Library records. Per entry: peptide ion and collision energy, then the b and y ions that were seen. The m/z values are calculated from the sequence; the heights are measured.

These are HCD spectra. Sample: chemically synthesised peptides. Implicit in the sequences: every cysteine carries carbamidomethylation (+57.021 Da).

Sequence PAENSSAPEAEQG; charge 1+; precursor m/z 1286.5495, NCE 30
MZ 1083.459, intensity 8, ion b(11);
MZ 954.416, intensity 8, ion b(10);
MZ 883.379, intensity 14, ion b(9);
MZ 701.310, intensity 14, ion y(7);
MZ 657.284, intensity 26, ion b(7);
MZ 630.273, intensity 100, ion y(6);
MZ 586.247, intensity 13, ion b(6);
MZ 499.215, intensity 9, ion b(5);
MZ 412.183, intensity 19, ion b(4);
MZ 404.178, intensity 7, ion y(4);
MZ 298.140, intensity 50, ion b(3);
MZ 204.098, intensity 6, ion y(2);
MZ 169.097, intensity 9, ion b(2)

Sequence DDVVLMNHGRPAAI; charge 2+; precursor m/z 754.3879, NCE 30
MZ 1178.646, intensity 21, ion y(11);
MZ 1137.547, intensity 17, ion b(10);
MZ 1079.578, intensity 69, ion y(10);
MZ 966.494, intensity 76, ion y(9);
MZ 924.424, intensity 7, ion b(8);
MZ 835.453, intensity 59, ion y(8);
MZ 721.410, intensity 35, ion y(7);
MZ 696.874, intensity 11, ion y(13)++;
MZ 688.841, intensity 24, ion b(13)++;
MZ 653.322, intensity 8, ion b(12)++;
MZ 639.361, intensity 21, ion y(12)++;
MZ 589.827, intensity 27, ion y(11)++;
MZ 584.352, intensity 36, ion y(6);
MZ 542.282, intensity 21, ion b(5);
MZ 540.293, intensity 43, ion y(10)++;
MZ 527.330, intensity 6, ion y(5);
MZ 483.751, intensity 13, ion y(9)++;
MZ 429.198, intensity 61, ion b(4);
MZ 418.230, intensity 8, ion y(8)++;
MZ 371.229, intensity 18, ion y(4);
MZ 361.209, intensity 5, ion y(7)++;
MZ 330.130, intensity 100, ion b(3);
MZ 231.061, intensity 19, ion b(2)

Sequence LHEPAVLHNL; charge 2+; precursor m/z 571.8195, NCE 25
MZ 897.494, intensity 9, ion b(8);
MZ 892.489, intensity 63, ion y(8);
MZ 763.446, intensity 93, ion y(7);
MZ 760.435, intensity 15, ion b(7);
MZ 666.393, intensity 2, ion y(6);
MZ 647.351, intensity 11, ion b(6);
MZ 595.356, intensity 3, ion y(5);
MZ 548.283, intensity 2, ion b(5);
MZ 515.277, intensity 55, ion y(9)++;
MZ 506.272, intensity 29, ion b(9)++;
MZ 496.288, intensity 12, ion y(4);
MZ 449.251, intensity 20, ion b(8)++;
MZ 383.204, intensity 20, ion y(3);
MZ 380.193, intensity 100, ion b(3);
MZ 251.150, intensity 94, ion b(2);
MZ 246.145, intensity 9, ion y(2);
MZ 132.102, intensity 5, ion y(1)

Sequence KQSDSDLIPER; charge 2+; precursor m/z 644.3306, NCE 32
MZ 1159.559, intensity 43, ion y(10);
MZ 1031.500, intensity 100, ion y(9);
MZ 944.468, intensity 20, ion y(8);
MZ 887.447, intensity 15, ion b(8);
MZ 829.441, intensity 33, ion y(7);
MZ 774.363, intensity 4, ion b(7);
MZ 742.409, intensity 9, ion y(6);
MZ 661.279, intensity 11, ion b(6);
MZ 627.382, intensity 33, ion y(5);
MZ 514.298, intensity 13, ion y(4);
MZ 459.220, intensity 9, ion b(4);
MZ 401.214, intensity 74, ion y(3);
MZ 344.193, intensity 4, ion b(3);
MZ 257.161, intensity 13, ion b(2);
MZ 175.119, intensity 22, ion y(1)

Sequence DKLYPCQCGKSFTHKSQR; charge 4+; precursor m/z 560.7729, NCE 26
MZ 860.904, intensity 13, ion y(14)++;
MZ 812.378, intensity 3, ion y(13)++;
MZ 732.362, intensity 4, ion y(12)++;
MZ 668.333, intensity 7, ion y(11)++;
MZ 666.321, intensity 24, ion y(16)+++;
MZ 628.626, intensity 49, ion y(15)+++;
MZ 617.627, intensity 3, ion b(15)+++;
MZ 588.318, intensity 4, ion y(10)++;
MZ 574.272, intensity 100, ion y(14)+++;
MZ 541.921, intensity 4, ion y(13)+++;
MZ 520.277, intensity 13, ion b(4);
MZ 495.759, intensity 3, ion y(8)++;
MZ 390.210, intensity 5, ion y(3);
MZ 357.213, intensity 9, ion b(3);
MZ 328.185, intensity 2, ion y(5)++;
MZ 244.129, intensity 14, ion b(2);
MZ 175.119, intensity 4, ion y(1)

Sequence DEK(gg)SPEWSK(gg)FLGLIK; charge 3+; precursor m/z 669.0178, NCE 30
MZ 1431.799, intensity 11, ion y(11);
MZ 1334.747, intensity 3, ion y(10);
MZ 1205.704, intensity 14, ion y(9);
MZ 1073.453, intensity 4, ion b(8);
MZ 1019.625, intensity 49, ion y(8);
MZ 986.421, intensity 11, ion b(7);
MZ 932.593, intensity 32, ion y(7);
MZ 929.970, intensity 3, ion b(14)++;
MZ 880.988, intensity 52, ion y(13)++;
MZ 873.428, intensity 6, ion b(13)++;
MZ 816.886, intensity 3, ion b(12)++;
MZ 800.342, intensity 27, ion b(6);
MZ 788.376, intensity 4, ion b(11)++;
MZ 759.919, intensity 91, ion y(12)++;
MZ 716.403, intensity 100, ion y(11)++;
MZ 690.455, intensity 87, ion y(6);
MZ 671.299, intensity 2, ion b(5);
MZ 667.877, intensity 5, ion y(10)++;
MZ 658.299, intensity 6, ion b(9)++;
MZ 603.356, intensity 45, ion y(9)++;
MZ 574.247, intensity 33, ion b(4);
MZ 543.386, intensity 36, ion y(5);
MZ 510.316, intensity 45, ion y(8)++;
MZ 493.714, intensity 2, ion b(7)++;
MZ 487.215, intensity 62, ion b(3);
MZ 466.800, intensity 20, ion y(7)++;
MZ 430.302, intensity 55, ion y(4);
MZ 373.281, intensity 6, ion y(3);
MZ 260.197, intensity 28, ion y(2);
MZ 245.077, intensity 38, ion b(2);
MZ 147.113, intensity 45, ion y(1)

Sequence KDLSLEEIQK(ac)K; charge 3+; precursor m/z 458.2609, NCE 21
MZ 928.499, intensity 7, ion b(8);
MZ 815.415, intensity 93, ion b(7);
MZ 687.404, intensity 82, ion y(5);
MZ 686.372, intensity 56, ion b(6);
MZ 558.361, intensity 70, ion y(4);
MZ 557.329, intensity 86, ion b(5);
MZ 445.277, intensity 100, ion y(3);
MZ 444.245, intensity 36, ion b(4);
MZ 408.727, intensity 11, ion y(6)++;
MZ 408.211, intensity 11, ion b(7)++;
MZ 357.213, intensity 9, ion b(3);
MZ 344.205, intensity 8, ion y(5)++;
MZ 343.690, intensity 20, ion b(6)++;
MZ 317.218, intensity 31, ion y(2);
MZ 279.684, intensity 27, ion y(4)++;
MZ 244.129, intensity 2, ion b(2);
MZ 223.142, intensity 8, ion y(3)++;
MZ 147.113, intensity 12, ion y(1)

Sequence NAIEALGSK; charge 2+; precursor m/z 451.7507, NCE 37
MZ 788.451, intensity 4, ion y(8);
MZ 717.414, intensity 23, ion y(7);
MZ 604.330, intensity 57, ion y(6);
MZ 475.287, intensity 49, ion y(5);
MZ 404.250, intensity 54, ion y(4);
MZ 299.171, intensity 19, ion b(3);
MZ 291.166, intensity 100, ion y(3);
MZ 234.145, intensity 37, ion y(2);
MZ 186.087, intensity 64, ion b(2);
MZ 147.113, intensity 24, ion y(1)

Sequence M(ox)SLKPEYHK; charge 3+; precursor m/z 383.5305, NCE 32
MZ 801.425, intensity 8, ion y(6);
MZ 673.330, intensity 100, ion y(5);
MZ 576.278, intensity 13, ion y(4);
MZ 501.274, intensity 5, ion y(8)++;
MZ 447.235, intensity 26, ion y(3);
MZ 433.210, intensity 3, ion b(7)++;
MZ 401.216, intensity 9, ion y(6)++;
MZ 337.169, intensity 37, ion y(5)++;
MZ 284.172, intensity 29, ion y(2);
MZ 235.075, intensity 5, ion b(2);
MZ 224.121, intensity 11, ion y(3)++;
MZ 147.113, intensity 22, ion y(1)

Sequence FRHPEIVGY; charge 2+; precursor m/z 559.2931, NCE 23
MZ 936.505, intensity 10, ion b(8);
MZ 879.484, intensity 31, ion b(7);
MZ 814.409, intensity 5, ion y(7);
MZ 780.415, intensity 43, ion b(6);
MZ 677.350, intensity 13, ion y(6);
MZ 667.331, intensity 21, ion b(5);
MZ 468.756, intensity 51, ion b(8)++;
MZ 451.255, intensity 5, ion y(4);
MZ 441.236, intensity 18, ion b(3);
MZ 440.245, intensity 100, ion b(7)++;
MZ 390.711, intensity 59, ion b(6)++;
MZ 338.171, intensity 20, ion y(3);
MZ 334.169, intensity 17, ion b(5)++;
MZ 304.177, intensity 6, ion b(2);
MZ 239.103, intensity 31, ion y(2);
MZ 182.081, intensity 14, ion y(1)

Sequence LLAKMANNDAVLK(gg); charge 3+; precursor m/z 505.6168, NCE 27
MZ 1141.603, intensity 9, ion b(11);
MZ 1042.535, intensity 22, ion b(10);
MZ 971.498, intensity 9, ion b(9);
MZ 958.495, intensity 2, ion y(8);
MZ 887.458, intensity 2, ion y(7);
MZ 856.471, intensity 2, ion b(8);
MZ 773.415, intensity 2, ion y(6);
MZ 742.428, intensity 7, ion b(7);
MZ 701.380, intensity 10, ion y(12)++;
MZ 659.372, intensity 4, ion y(5);
MZ 644.838, intensity 16, ion y(11)++;
MZ 628.385, intensity 4, ion b(6);
MZ 627.847, intensity 2, ion b(12)++;
MZ 557.348, intensity 4, ion b(5);
MZ 544.345, intensity 9, ion y(4);
MZ 521.771, intensity 9, ion b(10)++;
MZ 486.253, intensity 37, ion b(9)++;
MZ 473.308, intensity 19, ion y(3);
MZ 428.739, intensity 2, ion b(8)++;
MZ 426.307, intensity 2, ion b(4);
MZ 374.240, intensity 94, ion y(2);
MZ 298.213, intensity 3, ion b(3);
MZ 261.156, intensity 100, ion y(1);
MZ 237.158, intensity 3, ion y(3)++;
MZ 227.175, intensity 37, ion b(2)

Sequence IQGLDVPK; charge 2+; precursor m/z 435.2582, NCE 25
MZ 756.425, intensity 27, ion y(7);
MZ 628.366, intensity 100, ion y(6);
MZ 626.351, intensity 1, ion b(6);
MZ 571.345, intensity 3, ion y(5);
MZ 527.282, intensity 2, ion b(5);
MZ 458.261, intensity 3, ion y(4);
MZ 378.716, intensity 10, ion y(7)++;
MZ 343.234, intensity 8, ion y(3);
MZ 299.171, intensity 3, ion b(3);
MZ 244.166, intensity 34, ion y(2);
MZ 242.150, intensity 29, ion b(2);
MZ 147.113, intensity 2, ion y(1)

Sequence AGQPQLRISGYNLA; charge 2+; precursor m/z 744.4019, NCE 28
MZ 1285.665, intensity 40, ion b(12);
MZ 1231.679, intensity 96, ion y(11);
MZ 1171.622, intensity 46, ion b(11);
MZ 1008.559, intensity 17, ion b(10);
MZ 1006.568, intensity 13, ion y(9);
MZ 951.537, intensity 33, ion b(9);
MZ 893.484, intensity 18, ion y(8);
MZ 864.505, intensity 19, ion b(8);
MZ 751.421, intensity 17, ion b(7);
MZ 699.878, intensity 82, ion b(13)++;
MZ 680.373, intensity 11, ion y(12)++;
MZ 643.336, intensity 100, ion b(12)++;
MZ 624.299, intensity 7, ion y(6);
MZ 616.343, intensity 58, ion y(11)++;
MZ 595.320, intensity 10, ion b(6);
MZ 586.315, intensity 21, ion b(11)++;
MZ 482.236, intensity 5, ion b(5);
MZ 317.182, intensity 19, ion y(3);
MZ 257.124, intensity 71, ion b(3);
MZ 203.139, intensity 35, ion y(2);
MZ 129.066, intensity 22, ion b(2)